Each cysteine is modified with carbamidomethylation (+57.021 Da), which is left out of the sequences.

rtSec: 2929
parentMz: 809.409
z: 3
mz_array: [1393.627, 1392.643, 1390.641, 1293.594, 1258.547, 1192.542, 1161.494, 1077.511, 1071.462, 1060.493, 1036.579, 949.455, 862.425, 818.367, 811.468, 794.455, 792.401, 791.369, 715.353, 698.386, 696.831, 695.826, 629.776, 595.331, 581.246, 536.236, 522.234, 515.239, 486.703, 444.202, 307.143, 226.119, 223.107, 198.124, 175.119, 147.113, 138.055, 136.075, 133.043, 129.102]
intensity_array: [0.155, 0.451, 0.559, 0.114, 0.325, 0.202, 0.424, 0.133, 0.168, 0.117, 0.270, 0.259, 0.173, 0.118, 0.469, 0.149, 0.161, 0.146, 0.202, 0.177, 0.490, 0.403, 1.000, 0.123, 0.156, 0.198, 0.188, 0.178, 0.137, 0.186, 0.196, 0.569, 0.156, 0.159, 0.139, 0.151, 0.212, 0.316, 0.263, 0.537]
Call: VKDLNQLPQPTDQSFSLAHCK
Certainty: confident
Bond coverage: 13 of 20 | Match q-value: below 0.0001 | Species: Dicentrarchus labrax | Neutral mass: 2425.205 Da | Order not fixed by the main ion series: V1-Q6, P8-Q9, S16-L17
Ions assigned:
m/z 1390.64: y12
m/z 129.10: y1-H2O
m/z 811.47: b7
m/z 695.83: y12++
m/z 1036.58: b9
m/z 133.04: imm. C(cam)
m/z 949.46: y8
m/z 715.35: y6
m/z 1192.54: y10
m/z 307.14: y2
m/z 444.20: y3
m/z 515.24: y4
m/z 698.39: b6
m/z 862.43: y7
m/z 147.11: y1
m/z 1077.51: y9
m/z 1060.49: y9-NH3
m/z 1293.59: y11

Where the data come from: The sample derives from Dicentrarchus labrax. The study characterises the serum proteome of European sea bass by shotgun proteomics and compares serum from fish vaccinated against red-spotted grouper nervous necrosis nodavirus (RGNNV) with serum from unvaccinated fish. Recorded for this sample: material: blood serum. Cleaved with trypsin. Acquisition instrument: Orbitrap Exploris 480.